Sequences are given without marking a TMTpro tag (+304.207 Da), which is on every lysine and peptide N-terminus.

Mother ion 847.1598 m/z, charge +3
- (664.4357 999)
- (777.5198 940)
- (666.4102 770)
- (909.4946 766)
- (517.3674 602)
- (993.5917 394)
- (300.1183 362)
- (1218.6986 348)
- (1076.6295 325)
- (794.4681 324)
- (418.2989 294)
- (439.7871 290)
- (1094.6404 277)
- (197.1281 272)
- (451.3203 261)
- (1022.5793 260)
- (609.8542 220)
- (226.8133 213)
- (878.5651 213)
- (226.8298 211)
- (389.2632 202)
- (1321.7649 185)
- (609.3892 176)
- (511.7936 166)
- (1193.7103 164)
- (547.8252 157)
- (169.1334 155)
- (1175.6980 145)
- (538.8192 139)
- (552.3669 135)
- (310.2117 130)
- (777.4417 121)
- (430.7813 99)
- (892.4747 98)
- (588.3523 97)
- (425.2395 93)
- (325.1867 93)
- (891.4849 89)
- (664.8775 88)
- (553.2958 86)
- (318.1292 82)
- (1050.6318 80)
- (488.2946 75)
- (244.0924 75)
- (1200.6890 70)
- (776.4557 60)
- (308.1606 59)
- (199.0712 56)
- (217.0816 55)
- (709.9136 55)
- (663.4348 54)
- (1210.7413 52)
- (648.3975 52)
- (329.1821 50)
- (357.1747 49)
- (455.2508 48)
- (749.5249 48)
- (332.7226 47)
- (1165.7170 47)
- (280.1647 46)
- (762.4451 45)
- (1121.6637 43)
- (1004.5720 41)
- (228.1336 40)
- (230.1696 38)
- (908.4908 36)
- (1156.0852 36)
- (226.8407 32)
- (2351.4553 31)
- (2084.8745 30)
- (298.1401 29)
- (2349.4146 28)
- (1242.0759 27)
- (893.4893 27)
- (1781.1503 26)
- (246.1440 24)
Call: LVFITDTVQPVIN[Deamidated]QGGTK
Confidence: near certain, 99%
Calculated monoisotopic mass: 2538.4554 Da
Error: +0.8 ppm
Intensity explained: 82%
Fragment matches:
451.3203,y1
552.3669,y2
609.3892,y3
666.4102,y4
794.4681,y5
909.4946,y6
455.2508,y6^2
1022.5793,y7
511.7936,y7^2
1218.6986,y9
609.8542,y9^2
418.2989,b1
517.3674,b2
664.4357,b3
777.5198,b4
878.5651,b5
993.5917,b6
1094.6404,b7
1193.7103,b8
1321.7649,b9
648.3975,y4-H2O
776.4557,y5-H2O
777.4417,y5-NH3
891.4849,y6-H2O
892.4747,y6-NH3
1004.5720,y7-H2O
1200.6890,y9-H2O
664.8775,y10-H2O^2
1076.6295,b7-H2O
1175.6980,b8-H2O
749.5249,a4
1165.7170,a8
169.1334,PV-CO internal
197.1281,PV internal
199.0712,TD-H2O internal
217.0816,TD internal
228.1336,VQ internal
244.0924,N[Deamidated]Q internal
300.1183,TDT-H2O internal
310.2117,PVI internal
318.1292,TDT internal
325.1867,VQP internal
329.1821,TVQ internal
357.1747,IN[Deamidated]Q internal
425.2395,PVIN[Deamidated] internal
553.2958,PVIN[Deamidated]Q internal

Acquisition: Cleavage enzyme: trypsin. These spectra were measured on Orbitrap Fusion Lumos.